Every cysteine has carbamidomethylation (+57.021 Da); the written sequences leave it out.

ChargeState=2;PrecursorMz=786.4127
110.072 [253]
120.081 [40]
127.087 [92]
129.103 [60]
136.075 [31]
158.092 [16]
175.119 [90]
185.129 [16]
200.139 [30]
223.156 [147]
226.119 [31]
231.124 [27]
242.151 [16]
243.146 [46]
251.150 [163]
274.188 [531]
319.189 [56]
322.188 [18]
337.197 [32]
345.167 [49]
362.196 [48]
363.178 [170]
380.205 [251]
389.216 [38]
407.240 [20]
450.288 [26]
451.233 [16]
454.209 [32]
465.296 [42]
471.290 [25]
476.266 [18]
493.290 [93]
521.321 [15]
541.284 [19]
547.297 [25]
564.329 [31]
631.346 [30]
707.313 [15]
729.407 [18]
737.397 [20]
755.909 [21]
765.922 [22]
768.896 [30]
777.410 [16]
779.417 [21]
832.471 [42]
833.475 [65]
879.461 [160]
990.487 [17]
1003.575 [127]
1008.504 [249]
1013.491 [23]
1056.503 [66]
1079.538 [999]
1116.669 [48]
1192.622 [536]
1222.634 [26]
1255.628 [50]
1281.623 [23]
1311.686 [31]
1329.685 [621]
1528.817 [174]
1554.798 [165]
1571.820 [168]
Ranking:
* AK[Carbamyl]HIAETFLEDVR (confidence 0.65)
* [Carbamyl]-AKHIAETFLEDVR (confidence 0.20)
Localization is not certain.
Observed mass: 1570.811 Da
Ions assigned for the first candidate:
| m/z | ion |
|---|---|
| 110.072 | immonium H |
| 120.081 | immonium F |
| 158.092 | y1-NH3+ |
| 175.119 | y1+ |
| 185.129 | int. IA |
| 223.156 | int. HI-CO |
| 226.119 | b2-NH3+ |
| 243.146 | b2+ |
| 251.150 | int. HI |
| 274.188 | y2+ |
| 322.188 | int. HIA |
| 362.196 | b3-H2O+ |
| 363.178 | b3-NH3+ |
| 380.205 | b3+ |
| 389.216 | y3+ |
| 451.233 | int. HIAE |
| 465.296 | a4+ |
| 476.266 | b4-NH3+ |
| 493.290 | b4+ |
| 547.297 | b5-NH3+ |
| 564.329 | b5+ |
| 631.346 | y5+ |
| 777.410 | prec-H2O++ |
| 879.461 | y7+ |
| 990.487 | y8-H2O+ |
| 1008.504 | y8+ |
| 1079.538 | y9+ |
| 1192.622 | y10+ |
| 1281.623 | b11-NH3+ |
| 1329.685 | y11+ |
| 1571.820 | prec+ |

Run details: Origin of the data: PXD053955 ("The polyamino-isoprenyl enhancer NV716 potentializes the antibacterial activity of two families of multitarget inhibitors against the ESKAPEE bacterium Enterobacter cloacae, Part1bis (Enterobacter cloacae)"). The sample comes from Enterobacter cloacae. Recorded for this sample: strain: ATCC 23355; material: cell lysate; extract: streptavidin enrichment of click-labelled proteins. The digestion used trypsin. Mass spectrometer used: Q Exactive Plus. Processing: isotope clusters collapsed and converted to charge 1; other peaks left as measured.